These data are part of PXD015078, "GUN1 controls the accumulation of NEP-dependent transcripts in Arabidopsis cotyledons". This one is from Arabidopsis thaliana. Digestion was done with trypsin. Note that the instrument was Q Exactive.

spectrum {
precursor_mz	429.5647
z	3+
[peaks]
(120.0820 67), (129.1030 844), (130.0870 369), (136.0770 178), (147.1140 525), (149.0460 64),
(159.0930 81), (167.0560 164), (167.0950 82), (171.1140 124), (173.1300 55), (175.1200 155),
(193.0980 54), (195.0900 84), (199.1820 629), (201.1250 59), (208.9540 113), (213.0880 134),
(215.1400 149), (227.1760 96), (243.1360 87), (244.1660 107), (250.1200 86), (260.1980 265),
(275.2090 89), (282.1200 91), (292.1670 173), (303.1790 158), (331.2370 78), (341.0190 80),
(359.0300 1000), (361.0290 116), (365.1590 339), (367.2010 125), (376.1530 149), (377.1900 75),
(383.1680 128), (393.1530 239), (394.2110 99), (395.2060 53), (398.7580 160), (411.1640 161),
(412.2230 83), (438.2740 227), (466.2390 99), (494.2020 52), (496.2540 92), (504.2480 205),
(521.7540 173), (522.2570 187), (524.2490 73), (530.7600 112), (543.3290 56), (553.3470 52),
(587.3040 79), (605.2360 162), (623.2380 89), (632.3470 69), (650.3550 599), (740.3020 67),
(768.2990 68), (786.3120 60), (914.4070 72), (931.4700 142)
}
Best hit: IIESGHPDYKK
Conf.: 99%
Theoretical neutral mass: 1285.6667 Da
Precursor mass error: +4.4 ppm
Share of listed intensity explained: 48%
Bonds covered: 8 of 10
Stretches of unproven order: S4-G5, P7-D8
Identified fragments: {"129.1030": "y1-H2O+", "199.1820": "a2+", "650.3550": "y5+", "147.1140": "y1+", "130.0870": "y1-NH3+", "438.2740": "y3+", "504.2480": "internal-PDYK", "522.2570": "y9-H2O++ isotope", "136.0770": "immonium Y", "521.7540": "y9-H2O++", "411.1640": "internal-ESGH", "376.1530": "internal-PDY", "931.4700": "y8+", "530.7600": "y9++", "394.2110": "y6++", "466.2390": "y8++", "227.1760": "b2+", "282.1200": "internal-SGH", "275.2090": "y2+", "587.3040": "y10++", "632.3470": "y5-H2O+"}